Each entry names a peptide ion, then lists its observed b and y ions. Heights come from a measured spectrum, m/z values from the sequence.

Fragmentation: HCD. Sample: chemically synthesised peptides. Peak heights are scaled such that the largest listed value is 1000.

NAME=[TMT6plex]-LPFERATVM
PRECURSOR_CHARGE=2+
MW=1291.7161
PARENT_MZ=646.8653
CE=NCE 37
ProductMz|Abund|annotation
950.476|1000|y8
343.254|510|b1
587.375|140|b3
716.418|120|b4
436.763|100|b5++
577.313|100|y5
522.806|70|b7++
572.340|70|b8++
853.424|50|y7
249.127|40|y2
150.058|30|y1
440.307|20|b2
706.355|20|y6
472.282|10|b6++
475.742|10|y8++
943.556|10|b6
1044.604|10|b7

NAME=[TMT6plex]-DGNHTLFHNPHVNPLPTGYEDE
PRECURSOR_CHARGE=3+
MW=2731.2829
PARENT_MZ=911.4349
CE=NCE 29
ProductMz|Abund|annotation
961.995|1000|b15++
856.926|929|b13++
810.315|821|y7
750.371|500|b11++
799.905|464|b12++
905.453|428|b14++
633.315|322|b9++
263.087|179|y2
1265.622|179|b9
377.688|143|b5++
1014.521|143|b7
148.060|107|y1
434.230|107|b6++
576.293|107|b8++
867.452|107|b6
1020.452|107|y9
1089.556|107|b18++
1151.579|107|b8
345.197|71|b1
392.130|71|y3
507.764|71|b7++
516.262|71|b3
653.320|71|b4
681.841|71|b10++
1171.087|71|b19++

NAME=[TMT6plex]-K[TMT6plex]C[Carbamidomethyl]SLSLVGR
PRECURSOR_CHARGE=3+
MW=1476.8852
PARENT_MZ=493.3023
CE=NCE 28
ProductMz|Abund|annotation
517.807|1000|b5++
574.349|920|b6++
175.119|450|y1
652.394|400|b8++
623.883|370|b7++
474.291|280|b4++
531.325|270|y5
891.472|250|y8
417.749|240|b3++
294.218|150|b1++
644.409|130|y6
731.441|130|y7
374.233|120|b2++
444.293|90|y4
331.209|70|y3
232.140|60|y2
587.428|20|b1
1034.607|20|b5

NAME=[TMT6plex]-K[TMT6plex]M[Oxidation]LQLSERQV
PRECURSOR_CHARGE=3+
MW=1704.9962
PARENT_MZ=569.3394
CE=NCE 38
ProductMz|Abund|annotation
488.307|1000|b4++
294.218|900|b1++
731.405|900|y6
402.246|800|y3
544.849|700|b5++
618.321|700|y5
859.463|700|y7
531.289|500|y4
588.365|500|b6++
652.886|500|b7++
367.735|300|b2++
424.277|300|b3++
972.547|300|y8
118.086|200|y1
587.428|200|b1
246.145|100|y2
730.937|100|b8++